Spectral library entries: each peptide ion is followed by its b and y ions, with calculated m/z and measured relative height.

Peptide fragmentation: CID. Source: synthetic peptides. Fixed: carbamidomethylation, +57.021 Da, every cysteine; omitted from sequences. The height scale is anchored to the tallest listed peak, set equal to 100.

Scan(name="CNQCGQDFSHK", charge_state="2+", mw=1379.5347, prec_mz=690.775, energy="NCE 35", m_z=[275.081, 284.172, 371.204, 403.139, 518.272, 553.738, 563.170, 610.759, 617.722, 620.192, 633.299, 748.250, 761.358, 818.379, 863.277, 978.410, 1010.345, 1097.378, 1106.468, 1234.436], rel=[28, 20, 28, 37, 80, 17, 17, 35, 22, 4, 80, 11, 11, 96, 46, 100, 2, 4, 28, 26], assignment=["b2", "y2", "y3", "b3", "y4", "y9++", "b4", "y10++", "b10++", "b5", "y5", "b6", "y6", "y7", "b7", "y8", "b8", "b9", "y9", "b10"])

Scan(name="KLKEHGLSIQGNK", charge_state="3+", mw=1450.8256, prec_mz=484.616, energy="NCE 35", m_z=[147.113, 242.186, 261.156, 280.164, 318.177, 318.695, 323.680, 347.206, 370.281, 380.222, 403.748, 408.732, 446.236, 447.264, 477.262, 499.324, 503.806, 541.783, 559.320, 567.835, 596.346, 605.831, 636.383, 646.352, 653.367, 662.373, 693.404, 759.436, 806.488, 816.457, 893.520, 953.516, 1006.604, 1082.559], rel=[3, 6, 4, 2, 24, 9, 2, 6, 3, 3, 58, 7, 30, 27, 15, 2, 13, 9, 43, 27, 20, 56, 18, 94, 54, 100, 2, 15, 2, 30, 2, 4, 2, 2], assignment=["y1", "b2", "y2", "y5++", "y3", "b5++", "y6++", "b6++", "b3", "y7++", "b7++", "y8++", "y4", "b8++", "y9++", "b4", "b9++", "y10++", "y5", "b10++", "b11++", "y11++", "b5", "y6", "b12++", "y12++", "b6", "y7", "b7", "y8", "b8", "y9", "b9", "y10"])

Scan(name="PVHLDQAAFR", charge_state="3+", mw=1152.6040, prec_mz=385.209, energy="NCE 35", m_z=[161.597, 175.119, 197.128, 224.139, 232.634, 281.653, 296.664, 322.187, 334.187, 345.682, 354.177, 393.224, 410.719, 416.719, 447.271, 464.262, 479.249, 490.253, 528.783, 562.298, 592.320, 690.357, 707.347, 761.394], rel=[2, 13, 10, 3, 5, 93, 8, 55, 20, 100, 16, 93, 5, 7, 21, 75, 5, 2, 10, 20, 30, 14, 4, 4], assignment=["y2++", "y1", "b2", "b4++", "y4++", "b5++", "y5++", "y2", "b3", "b6++", "y6++", "y3", "y7++", "b8++", "b4", "y4", "y8++", "b9++", "y9++", "b5", "y5", "b6", "y6", "b7"])

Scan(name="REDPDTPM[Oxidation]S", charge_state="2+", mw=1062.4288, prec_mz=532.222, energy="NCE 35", m_z=[253.085, 286.151, 350.138, 401.178, 406.183, 451.186, 479.700, 613.258, 663.265, 714.305, 778.292, 811.358, 958.393], rel=[3, 2, 100, 11, 4, 6, 30, 4, 7, 96, 1, 2, 2], assignment=["y2", "b2", "y3", "b3", "b7++", "y4", "b8++", "b5", "y6", "b6", "y7", "b7", "b8"])

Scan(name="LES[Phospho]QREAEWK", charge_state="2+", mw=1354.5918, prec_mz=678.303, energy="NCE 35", m_z=[243.134, 331.661, 333.192, 347.650, 410.132, 447.689, 462.235, 473.741, 512.211, 533.272, 557.240, 605.250, 621.761, 662.314, 694.292, 818.416, 823.335, 894.372, 946.474, 1023.414, 1113.472, 1209.494], rel=[7, 3, 100, 2, 12, 1, 7, 21, 3, 20, 63, 9, 14, 16, 6, 7, 12, 8, 23, 57, 5, 14], assignment=["b2", "y5++", "y2", "b5++", "b3", "b7++", "y3", "y7++", "b8++", "y4", "y8++", "b9++", "y9++", "y5", "b5", "y6", "b6", "b7", "y7", "b8", "y8", "b9"])

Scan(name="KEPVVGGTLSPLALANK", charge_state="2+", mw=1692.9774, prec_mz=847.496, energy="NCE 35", m_z=[258.145, 261.156, 332.193, 407.245, 445.277, 454.266, 516.314, 553.334, 610.356, 620.867, 625.361, 667.377, 681.903, 717.422, 726.451, 768.425, 774.443, 783.448, 813.483, 881.509, 926.567, 968.541, 1027.615, 1084.636, 1141.658, 1178.678, 1240.726, 1249.715, 1339.794, 1362.799, 1433.836, 1436.847, 1547.879, 1565.890], rel=[6, 4, 13, 3, 13, 9, 9, 21, 6, 6, 4, 6, 1, 7, 37, 6, 6, 11, 40, 14, 20, 17, 13, 27, 100, 9, 47, 13, 4, 16, 13, 31, 4, 3], assignment=["b2", "y2", "y3", "y8++", "y4", "b4", "y5", "b5", "b6", "y13++", "b13++", "b7", "b14++", "b15++", "y7", "b8", "b16++", "y16++", "y8", "b9", "y9", "b10", "y10", "y11", "y12", "b12", "y13", "b13", "y14", "b14", "b15", "y15", "b16", "y16"])

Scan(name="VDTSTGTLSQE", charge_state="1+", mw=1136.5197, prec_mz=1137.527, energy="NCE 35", m_z=[363.151, 476.235, 561.251, 577.283, 634.304, 662.299, 735.352, 775.383, 822.384, 862.415, 923.432, 990.474], rel=[3, 9, 10, 10, 25, 13, 42, 95, 16, 35, 22, 100], assignment=["y3", "y4", "b6", "y5", "y6", "b7", "y7", "b8", "y8", "b9", "y9", "b10"])